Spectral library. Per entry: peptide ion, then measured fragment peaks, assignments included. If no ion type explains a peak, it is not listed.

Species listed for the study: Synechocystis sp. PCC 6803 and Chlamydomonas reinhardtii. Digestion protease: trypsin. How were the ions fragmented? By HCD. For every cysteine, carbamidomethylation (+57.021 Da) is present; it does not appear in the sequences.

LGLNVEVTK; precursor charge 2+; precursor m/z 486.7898
	171.112;20 b2
	248.160;37 y2
	384.222;17 internal-GLNV
	476.270;42 y4
	575.340;26 y5
	689.384;67 y6
	859.484;100 y8
Confidence: 99%